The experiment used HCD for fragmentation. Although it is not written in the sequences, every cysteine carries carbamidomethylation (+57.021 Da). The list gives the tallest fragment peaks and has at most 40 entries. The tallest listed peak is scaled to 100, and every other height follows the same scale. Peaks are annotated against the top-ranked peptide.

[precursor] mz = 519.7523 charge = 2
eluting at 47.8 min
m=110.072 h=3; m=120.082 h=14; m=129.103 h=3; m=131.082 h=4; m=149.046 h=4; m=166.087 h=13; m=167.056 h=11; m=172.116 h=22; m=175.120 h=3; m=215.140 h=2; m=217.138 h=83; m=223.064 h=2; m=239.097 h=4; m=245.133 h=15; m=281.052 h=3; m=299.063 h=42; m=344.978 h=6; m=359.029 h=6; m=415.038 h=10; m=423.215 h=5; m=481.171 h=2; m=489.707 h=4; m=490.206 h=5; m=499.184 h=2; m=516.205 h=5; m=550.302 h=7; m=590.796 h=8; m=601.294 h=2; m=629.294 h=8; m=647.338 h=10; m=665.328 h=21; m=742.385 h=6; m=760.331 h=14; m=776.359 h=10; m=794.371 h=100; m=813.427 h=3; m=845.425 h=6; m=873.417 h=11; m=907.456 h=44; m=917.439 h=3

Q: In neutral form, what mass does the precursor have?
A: The expression (m/z − 1.00728) × 2 evaluates to 1037.490 Da.

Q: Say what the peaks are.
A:
m/z 166.09: y1 +F
m/z 550.30: y4 +RDL
m/z 665.33: y5 +D
m/z 794.37: y6 +E
m/z 907.46: y7 +L
m/z 245.13: b2 +ML
m/z 760.33: b6
m/z 873.42: b7 +L
m/z 776.36: y6-H2O
m/z 217.14: a2
m/z 845.43: a7
m/z 516.21: internal-EDRD
m/z 120.08: imm(F)

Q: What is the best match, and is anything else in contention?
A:
* MLEDRDLF - confident